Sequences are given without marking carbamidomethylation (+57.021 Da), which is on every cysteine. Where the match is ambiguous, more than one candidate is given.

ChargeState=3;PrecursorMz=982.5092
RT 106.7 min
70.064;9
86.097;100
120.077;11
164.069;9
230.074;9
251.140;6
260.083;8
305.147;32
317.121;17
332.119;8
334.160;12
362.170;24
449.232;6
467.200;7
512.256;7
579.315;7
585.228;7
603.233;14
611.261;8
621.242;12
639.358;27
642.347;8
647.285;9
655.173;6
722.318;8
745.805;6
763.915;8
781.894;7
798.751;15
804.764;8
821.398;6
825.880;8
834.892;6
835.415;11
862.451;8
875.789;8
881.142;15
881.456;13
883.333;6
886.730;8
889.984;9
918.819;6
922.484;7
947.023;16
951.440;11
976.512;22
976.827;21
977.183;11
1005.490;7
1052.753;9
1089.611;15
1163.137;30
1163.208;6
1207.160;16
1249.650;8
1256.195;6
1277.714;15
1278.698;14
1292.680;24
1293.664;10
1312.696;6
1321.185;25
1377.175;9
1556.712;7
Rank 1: [Formyl]-YLGGDSFTLADLHHLPTIQYLLGSSAK
Conf.: speculative
Matched peaks:
ion	m/z
imm(P)	70.064
imm(L/I)	86.097
a1+	164.069
b2+	305.147
b3+	362.170
y5+	449.232
b6-H2O+	603.233
b6+	621.242
y12++	639.358
b15++	834.892
y26+++	918.819
y17++	947.023
precursor-H2O+++	976.512
precursor-NH3+++	976.827
y20++	1089.611
y21++	1163.137
y12+	1277.714
y24++	1292.680
y25-NH3++	1312.696
b24++	1321.185

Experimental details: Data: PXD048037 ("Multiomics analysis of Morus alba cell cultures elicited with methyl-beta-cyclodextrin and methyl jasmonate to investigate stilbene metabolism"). The origin of the sample is Morus alba. Sample details: material: suspension culture cells; extract: total protein, phenol extraction, tryptic digest; time: 72 h. Cleavage enzyme: trypsin. The peptide ions were fragmented by CID; the mass spectrometer was 6550 iFunnel Q-TOF LC/MS.